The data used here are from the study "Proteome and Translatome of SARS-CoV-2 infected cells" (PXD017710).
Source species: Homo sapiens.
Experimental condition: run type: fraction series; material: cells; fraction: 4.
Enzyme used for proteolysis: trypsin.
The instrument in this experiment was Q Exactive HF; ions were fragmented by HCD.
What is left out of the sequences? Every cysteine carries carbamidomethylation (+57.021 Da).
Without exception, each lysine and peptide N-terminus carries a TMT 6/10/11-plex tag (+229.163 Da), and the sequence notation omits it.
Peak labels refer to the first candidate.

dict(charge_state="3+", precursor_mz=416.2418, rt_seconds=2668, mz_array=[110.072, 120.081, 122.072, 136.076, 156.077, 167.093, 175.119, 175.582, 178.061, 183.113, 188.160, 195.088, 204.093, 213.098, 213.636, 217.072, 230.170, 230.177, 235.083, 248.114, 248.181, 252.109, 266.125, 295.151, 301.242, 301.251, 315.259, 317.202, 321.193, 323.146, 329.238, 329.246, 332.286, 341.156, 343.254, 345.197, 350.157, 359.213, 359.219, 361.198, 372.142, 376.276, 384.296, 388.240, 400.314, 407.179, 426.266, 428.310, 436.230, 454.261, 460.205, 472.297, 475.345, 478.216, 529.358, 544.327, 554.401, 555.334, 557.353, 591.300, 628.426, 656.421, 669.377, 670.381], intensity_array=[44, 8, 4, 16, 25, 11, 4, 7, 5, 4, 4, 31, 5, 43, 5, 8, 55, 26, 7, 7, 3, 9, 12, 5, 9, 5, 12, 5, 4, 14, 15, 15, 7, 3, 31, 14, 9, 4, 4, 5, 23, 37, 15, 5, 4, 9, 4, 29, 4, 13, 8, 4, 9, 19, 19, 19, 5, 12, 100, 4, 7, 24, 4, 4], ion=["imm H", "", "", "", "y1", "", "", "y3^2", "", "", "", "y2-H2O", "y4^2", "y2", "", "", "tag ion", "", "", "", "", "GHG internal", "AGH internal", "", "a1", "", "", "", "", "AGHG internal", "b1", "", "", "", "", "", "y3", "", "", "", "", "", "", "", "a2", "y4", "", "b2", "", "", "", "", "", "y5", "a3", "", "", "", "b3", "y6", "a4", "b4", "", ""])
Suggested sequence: VVEVLAGHGH
How sure: near certain
Next best: nothing close
Formula: C53[13C]4H92N15[15N]O15
Theoretical neutral mass: 1245.7033 Da
Backbone bonds with an ion: 9 of 9
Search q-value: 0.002
Protein's organism: Homo sapiens
Order not fixed by the main ion series: none